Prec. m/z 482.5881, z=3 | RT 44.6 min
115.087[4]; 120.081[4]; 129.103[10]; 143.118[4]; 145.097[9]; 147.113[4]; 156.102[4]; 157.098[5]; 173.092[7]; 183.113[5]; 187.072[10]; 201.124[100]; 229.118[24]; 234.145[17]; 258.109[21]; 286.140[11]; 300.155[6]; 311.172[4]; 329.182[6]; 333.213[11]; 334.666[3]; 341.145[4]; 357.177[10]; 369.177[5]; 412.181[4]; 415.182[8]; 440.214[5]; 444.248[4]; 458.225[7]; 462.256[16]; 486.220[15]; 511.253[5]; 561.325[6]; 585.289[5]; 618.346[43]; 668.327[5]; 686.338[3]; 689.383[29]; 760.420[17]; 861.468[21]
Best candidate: DIADAVTAAGVEVSK
Match probability: 0.99
Alternatives: -
PTMs: none; Chemical formula: C61H104N16O24; Error: +1.1 ppm; Intensity explained: 88%; Backbone bonds with an ion: 13 of 14; Protein match: Large ribosomal subunit protein bL9 (rplI, Q7MYU9); Organism: Photorhabdus laumondii; Measured neutral mass: 1444.742 Da
Ion assignments:
- y1-H2O+, 129.103
- TA-CO internal, 145.097
- y1+, 147.113
- GV internal, 157.098
- TA internal, 173.092
- AD internal, 187.072
- a2+, 201.124
- b2+, 229.118
- y2+, 234.145
- ADA internal, 258.109
- DAV internal, 286.140
- b3+, 300.155
- y3+, 333.213
- ADAV internal, 357.177
- b4+, 415.182
- y4-H2O+, 444.248
- a5+, 458.225
- y4+, 462.256
- b5+, 486.220
- y5+, 561.325
- b6+, 585.289
- y6+, 618.346
- b7-H2O+, 668.327
- b7+, 686.338
- y7+, 689.383
- y8+, 760.420
- y9+, 861.468

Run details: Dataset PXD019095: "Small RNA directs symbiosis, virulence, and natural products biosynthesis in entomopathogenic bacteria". Species sampled: Photorhabdus laumondii. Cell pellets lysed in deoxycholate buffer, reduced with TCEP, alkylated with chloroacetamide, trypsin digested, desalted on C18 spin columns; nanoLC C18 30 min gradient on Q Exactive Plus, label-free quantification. The protein sample was treated with trypsin for digestion.